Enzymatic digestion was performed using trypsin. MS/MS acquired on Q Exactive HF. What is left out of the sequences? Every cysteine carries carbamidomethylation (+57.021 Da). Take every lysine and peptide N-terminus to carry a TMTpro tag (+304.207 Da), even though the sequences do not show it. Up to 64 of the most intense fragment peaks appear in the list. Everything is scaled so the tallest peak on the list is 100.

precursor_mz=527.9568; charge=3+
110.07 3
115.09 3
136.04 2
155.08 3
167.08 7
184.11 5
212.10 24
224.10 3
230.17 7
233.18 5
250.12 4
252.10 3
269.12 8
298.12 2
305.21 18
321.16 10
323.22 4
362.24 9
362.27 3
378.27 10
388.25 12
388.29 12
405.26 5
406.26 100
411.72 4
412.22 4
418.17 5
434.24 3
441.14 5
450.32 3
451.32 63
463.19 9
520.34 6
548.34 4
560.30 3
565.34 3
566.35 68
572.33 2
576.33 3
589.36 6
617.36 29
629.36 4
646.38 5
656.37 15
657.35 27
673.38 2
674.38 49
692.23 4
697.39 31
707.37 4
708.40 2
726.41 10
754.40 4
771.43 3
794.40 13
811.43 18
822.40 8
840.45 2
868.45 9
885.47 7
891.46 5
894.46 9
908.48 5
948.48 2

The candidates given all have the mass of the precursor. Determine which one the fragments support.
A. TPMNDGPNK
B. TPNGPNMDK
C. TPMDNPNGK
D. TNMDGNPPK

Which one? B, TPNGPNMDK. Ion matches (b and y): 2 for A, 10 for B, 2 for C and 2 for D.

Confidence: very strong
Interpreted peaks:
- y1, 451.32
- y2, 566.35
- y3, 697.39
- y4, 811.43
- y5, 908.48
- b1, 406.26
- b3, 617.36
- b4, 674.38
- b5, 771.43
- b6, 885.47
- y2-H2O, 548.34
- y4-NH3, 794.40
- y5-NH3, 891.46
- y6-NH3, 948.48
- b4-H2O, 656.37
- b4-NH3, 657.35
- b5-NH3, 754.40
- b6-NH3, 868.45
- a1, 378.27
- a3, 589.36
- a4, 646.38
- int. GP, 155.08
- int. PN-CO, 184.11
- int. PN, 212.10
- int. PNG, 269.12
- whole tag, 305.21